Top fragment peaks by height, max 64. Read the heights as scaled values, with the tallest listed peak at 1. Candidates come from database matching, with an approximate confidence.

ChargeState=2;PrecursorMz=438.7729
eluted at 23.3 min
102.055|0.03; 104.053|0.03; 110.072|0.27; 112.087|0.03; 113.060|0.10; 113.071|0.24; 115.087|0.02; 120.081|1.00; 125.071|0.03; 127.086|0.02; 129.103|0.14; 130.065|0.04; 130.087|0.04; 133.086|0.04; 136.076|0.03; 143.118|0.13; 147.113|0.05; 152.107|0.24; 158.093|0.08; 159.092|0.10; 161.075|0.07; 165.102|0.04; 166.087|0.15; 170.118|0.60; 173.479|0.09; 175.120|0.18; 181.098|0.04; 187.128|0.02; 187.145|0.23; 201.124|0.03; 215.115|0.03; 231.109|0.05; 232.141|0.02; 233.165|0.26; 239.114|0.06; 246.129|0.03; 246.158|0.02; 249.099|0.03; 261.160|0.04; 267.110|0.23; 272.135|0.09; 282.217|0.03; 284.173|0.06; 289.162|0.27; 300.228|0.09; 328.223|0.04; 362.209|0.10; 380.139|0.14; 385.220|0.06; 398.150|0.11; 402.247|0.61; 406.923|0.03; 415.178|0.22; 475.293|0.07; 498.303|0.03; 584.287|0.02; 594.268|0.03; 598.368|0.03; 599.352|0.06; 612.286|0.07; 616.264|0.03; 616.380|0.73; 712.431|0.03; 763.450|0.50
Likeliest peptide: IFK(+86.04)LGGR
Estimated confidence: very likely
Calculated mass: 875.5229 Da
Explained intensity: 51%
Cleavages seen: 6 of 6
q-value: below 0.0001
Order not shown by the fragments: none
Assigned peaks:
112.09 Imm-R-NH3
120.08 Imm-F
158.09 y1-NH3
175.12 y1
215.12 y2-NH3
232.14 y2
233.17 a2
261.16 b2
272.14 y3-NH3
289.16 y3
300.23 int(K(+86.04)L-CO)
328.22 int(K(+86.04)L)
362.21 int(FK(+86.04))
385.22 y4-NH3
402.25 y4
475.29 b3
599.35 y5-NH3
616.38 y5
763.45 y6

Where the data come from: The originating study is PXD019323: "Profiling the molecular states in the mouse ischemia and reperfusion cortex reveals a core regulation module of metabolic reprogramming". Derived from Mus musculus. Protein digestion was performed with trypsin. Tandem mass spectra were obtained on Q Exactive Plus by means of HCD fragmentation.